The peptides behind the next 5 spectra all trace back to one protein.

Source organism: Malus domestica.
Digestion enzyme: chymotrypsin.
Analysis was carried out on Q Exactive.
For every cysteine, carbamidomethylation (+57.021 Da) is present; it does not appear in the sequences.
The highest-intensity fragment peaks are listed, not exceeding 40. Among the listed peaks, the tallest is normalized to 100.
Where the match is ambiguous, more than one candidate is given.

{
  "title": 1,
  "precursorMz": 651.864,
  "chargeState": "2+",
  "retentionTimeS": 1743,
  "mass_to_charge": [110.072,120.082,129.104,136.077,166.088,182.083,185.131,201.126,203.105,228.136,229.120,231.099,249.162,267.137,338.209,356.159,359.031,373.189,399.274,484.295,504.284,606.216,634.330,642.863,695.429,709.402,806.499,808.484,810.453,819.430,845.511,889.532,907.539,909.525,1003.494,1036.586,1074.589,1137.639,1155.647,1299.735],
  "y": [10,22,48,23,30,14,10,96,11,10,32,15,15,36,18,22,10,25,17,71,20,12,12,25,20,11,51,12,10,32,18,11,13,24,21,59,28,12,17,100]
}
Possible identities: {"DIVRPPKTETF": 0.99}
What each peak is:
m/z 201.13: a2
m/z 484.30: b4
m/z 1036.59: b9
m/z 806.50: b7
m/z 267.14: y2
m/z 229.12: b2
m/z 819.43: y7
m/z 166.09: y1
m/z 1074.59: y9
m/z 642.86: prec-H2O++
m/z 120.08: imm. F
m/z 231.10: int(TE)
m/z 907.54: b8
m/z 1137.64: b10
m/z 203.11: int(TE-CO)
m/z 889.53: b8-H2O

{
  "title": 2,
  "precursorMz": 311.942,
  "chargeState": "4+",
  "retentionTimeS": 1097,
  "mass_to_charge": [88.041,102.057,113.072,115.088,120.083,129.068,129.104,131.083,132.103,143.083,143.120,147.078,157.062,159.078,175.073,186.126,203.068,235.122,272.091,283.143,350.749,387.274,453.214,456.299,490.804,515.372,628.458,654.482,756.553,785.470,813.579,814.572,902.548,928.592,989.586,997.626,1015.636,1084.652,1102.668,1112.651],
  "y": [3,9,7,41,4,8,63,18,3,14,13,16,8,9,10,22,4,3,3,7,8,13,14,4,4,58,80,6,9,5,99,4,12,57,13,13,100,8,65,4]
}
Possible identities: {"AASSDGKIKRVL": 0.99}
What each peak is:
m/z 1015.64: y9
m/z 813.58: y7
m/z 628.46: y5
m/z 1102.67: y10
m/z 515.37: y4
m/z 115.09: a2
m/z 186.13: int(GK)
m/z 131.08: int(AS-CO)
m/z 147.08: int(SS-CO)
m/z 143.08: b2
m/z 997.63: y9-H2O
m/z 387.27: y3
m/z 175.07: int(SS)
m/z 756.55: y6
m/z 159.08: int(AS)
m/z 157.06: int(SS-H2O)
m/z 1084.65: y10-H2O
m/z 203.07: int(SD)
m/z 88.04: imm. D
m/z 132.10: y1

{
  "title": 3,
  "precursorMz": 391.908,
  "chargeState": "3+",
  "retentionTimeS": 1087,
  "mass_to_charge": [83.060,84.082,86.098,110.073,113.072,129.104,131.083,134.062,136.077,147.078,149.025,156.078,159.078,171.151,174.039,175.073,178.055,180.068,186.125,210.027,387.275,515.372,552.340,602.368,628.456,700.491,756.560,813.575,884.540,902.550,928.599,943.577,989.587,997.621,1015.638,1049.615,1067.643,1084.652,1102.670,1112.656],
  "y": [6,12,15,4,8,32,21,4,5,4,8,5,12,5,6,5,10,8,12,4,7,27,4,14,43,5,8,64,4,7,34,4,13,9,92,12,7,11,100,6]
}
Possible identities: {"ASSDGKIKRVL": 0.99}
What each peak is:
m/z 1102.67: y10
m/z 1015.64: y9
m/z 813.58: y7
m/z 628.46: y5
m/z 928.60: y8
m/z 515.37: y4
m/z 131.08: a2
m/z 86.10: imm. L/I
m/z 186.13: int(GK)
m/z 159.08: b2
m/z 84.08: imm. K-NH3
m/z 1084.65: y10-H2O
m/z 997.62: y9-H2O
m/z 756.56: y6
m/z 387.28: y3
m/z 175.07: int(SS)
m/z 147.08: int(SS-CO)

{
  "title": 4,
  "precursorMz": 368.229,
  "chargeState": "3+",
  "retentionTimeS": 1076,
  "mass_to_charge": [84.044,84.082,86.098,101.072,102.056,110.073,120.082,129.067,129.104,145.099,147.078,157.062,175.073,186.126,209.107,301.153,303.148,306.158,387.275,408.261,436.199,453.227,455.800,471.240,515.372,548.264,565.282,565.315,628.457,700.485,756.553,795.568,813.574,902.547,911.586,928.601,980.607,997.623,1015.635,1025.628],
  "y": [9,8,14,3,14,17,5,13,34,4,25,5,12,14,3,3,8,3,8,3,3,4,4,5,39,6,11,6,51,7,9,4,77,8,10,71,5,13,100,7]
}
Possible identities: {"SSDGKIKRVL": 0.99}
What each peak is:
m/z 1015.64: y9
m/z 813.57: y7
m/z 928.60: y8
m/z 628.46: y5
m/z 515.37: y4
m/z 147.08: a2
m/z 186.13: int(GK)
m/z 86.10: imm. L/I
m/z 997.62: y9-H2O
m/z 175.07: b2
m/z 756.55: y6
m/z 84.08: imm. K-NH3
m/z 387.28: y3
m/z 157.06: b2-H2O
m/z 455.80: y8-H2O++
m/z 301.15: int(DGK)

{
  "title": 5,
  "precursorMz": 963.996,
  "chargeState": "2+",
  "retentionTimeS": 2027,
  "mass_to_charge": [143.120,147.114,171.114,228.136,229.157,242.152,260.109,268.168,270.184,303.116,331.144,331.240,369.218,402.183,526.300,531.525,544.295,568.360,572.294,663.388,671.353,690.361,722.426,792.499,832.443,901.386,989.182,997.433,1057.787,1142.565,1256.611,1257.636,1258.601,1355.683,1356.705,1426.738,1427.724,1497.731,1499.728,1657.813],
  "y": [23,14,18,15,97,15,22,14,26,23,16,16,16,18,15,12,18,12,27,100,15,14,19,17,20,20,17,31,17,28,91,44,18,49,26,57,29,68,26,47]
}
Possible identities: {"GIVCAAVNSETHEEVAIK": 0.99}
What each peak is:
m/z 1256.61: y11
m/z 1497.73: y14
m/z 1426.74: y13
m/z 1355.68: y12
m/z 1657.81: y15
m/z 1142.57: y10
m/z 572.29: b6
m/z 270.18: b3
m/z 143.12: a2
m/z 303.12: int(CAA)
m/z 260.11: int(VC)
m/z 544.30: a6
m/z 402.18: int(VCAA)
m/z 171.11: b2
m/z 331.14: int(VCA)
m/z 331.24: y3
m/z 671.35: b7
m/z 242.15: int(AAV)
m/z 147.11: y1

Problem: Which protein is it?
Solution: Mitogen-activated protein kinase (DVH24_019945, A0A498I537).

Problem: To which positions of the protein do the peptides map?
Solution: AASSDGKIKRVL (12-23), ASSDGKIKRVL (13-23), SSDGKIKRVL (14-23), GIVCAAVNSETHEEVAIK (58-75), DIVRPPKTETF (118-128).

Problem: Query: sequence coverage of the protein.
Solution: Coverage = 41/387 residues = 11%.